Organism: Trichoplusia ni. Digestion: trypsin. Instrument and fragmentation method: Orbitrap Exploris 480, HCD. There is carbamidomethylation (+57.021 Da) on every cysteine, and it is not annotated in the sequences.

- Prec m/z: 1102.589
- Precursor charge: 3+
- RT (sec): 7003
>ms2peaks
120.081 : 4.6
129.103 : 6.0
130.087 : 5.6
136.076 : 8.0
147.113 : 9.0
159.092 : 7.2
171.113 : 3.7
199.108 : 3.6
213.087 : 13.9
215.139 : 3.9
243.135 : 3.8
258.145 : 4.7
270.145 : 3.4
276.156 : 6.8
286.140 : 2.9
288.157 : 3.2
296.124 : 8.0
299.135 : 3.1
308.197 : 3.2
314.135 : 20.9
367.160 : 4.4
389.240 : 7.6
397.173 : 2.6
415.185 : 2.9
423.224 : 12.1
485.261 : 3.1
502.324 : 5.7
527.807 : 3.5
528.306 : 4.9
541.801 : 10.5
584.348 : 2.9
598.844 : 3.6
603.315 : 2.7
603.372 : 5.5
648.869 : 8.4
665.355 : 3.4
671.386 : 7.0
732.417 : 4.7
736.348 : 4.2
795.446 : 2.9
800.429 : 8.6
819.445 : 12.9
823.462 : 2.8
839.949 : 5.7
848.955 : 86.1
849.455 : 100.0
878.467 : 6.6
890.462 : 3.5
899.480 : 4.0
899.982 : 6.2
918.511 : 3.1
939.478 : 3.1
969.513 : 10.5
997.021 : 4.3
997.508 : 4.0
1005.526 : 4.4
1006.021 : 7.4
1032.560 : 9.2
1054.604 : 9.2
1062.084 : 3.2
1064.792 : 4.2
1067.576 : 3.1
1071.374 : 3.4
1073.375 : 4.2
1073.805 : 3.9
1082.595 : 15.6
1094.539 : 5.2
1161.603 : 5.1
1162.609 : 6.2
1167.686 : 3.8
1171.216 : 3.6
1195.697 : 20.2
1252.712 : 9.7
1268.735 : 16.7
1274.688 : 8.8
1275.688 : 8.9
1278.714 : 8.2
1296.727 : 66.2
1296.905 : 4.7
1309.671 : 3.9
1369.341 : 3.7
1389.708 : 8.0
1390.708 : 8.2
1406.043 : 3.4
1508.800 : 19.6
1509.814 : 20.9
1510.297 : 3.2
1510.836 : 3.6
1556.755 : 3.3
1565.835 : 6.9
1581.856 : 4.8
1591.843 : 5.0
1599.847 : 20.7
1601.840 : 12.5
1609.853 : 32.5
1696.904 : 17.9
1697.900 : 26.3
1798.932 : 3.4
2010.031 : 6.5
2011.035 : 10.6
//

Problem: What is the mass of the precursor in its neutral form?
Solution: 3304.745 Da, found by subtracting 1.00728 from the m/z and multiplying the difference by 3.

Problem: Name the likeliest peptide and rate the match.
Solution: SSLLNRPSNILTPDTPPLDLENVSETLLEK - 0.99

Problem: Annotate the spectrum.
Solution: 147.113 is y1 +K, 276.156 is y2 +E, 389.240 is y3 +L, 502.324 is y4 +L, 603.372 is y5 +T, 732.417 is y6 +E, 819.445 is y7 +S, 918.511 is y8 +V, 1032.560 is y9 +N, 1161.603 is y10 +E, 1274.688 is y11 +L, 1389.708 is y12 +D, 1599.847 is y14 +PL, 800.429 is y14++, 1696.904 is y15 +P, 848.955 is y15++, 899.480 is y16++ +T, 2010.031 is y18 +PD, 1005.526 is y18++, 1509.814 is y27++, 288.157 is b3 +SSL, 671.386 is b6 +LNR, 969.513 is b9 +PSN, 485.261 is b9++, 1082.595 is b10 +I, 541.801 is b10++, 1296.727 is b12 +LT, 648.869 is b12++, 1508.800 is b14 +PD, 1609.853 is b15 +T, 129.103 is y1-H2O, 130.087 is y1-NH3, 258.145 is y2-H2O, 839.949 is y15-H2O++, 1309.671 is y24-NH3++, 270.145 is b3-H2O, 1278.714 is b12-H2O, 1591.843 is b15-H2O, 1054.604 is a10, 1268.735 is a12, 1581.856 is a15, 171.113 is internal TP-CO, 199.108 is internal TP, 213.087 is internal PD, 215.139 is internal LT, 243.135 is internal LE, 296.124 is internal TPD-H2O, 299.135 is internal PSN, 308.197 is internal PPL, 314.135 is internal TPD, 415.185 is internal TPDT, 423.224 is internal PPLD, 665.355 is internal PPLDLE, 849.455 is y15++ 13C, 899.982 is y16++ 13C, 1006.021 is y18++ 13C, 1162.609 is y10 13C, 1275.688 is y11 13C, 1390.708 is y12 13C, 1697.900 is y15 13C, 2011.035 is y18 13C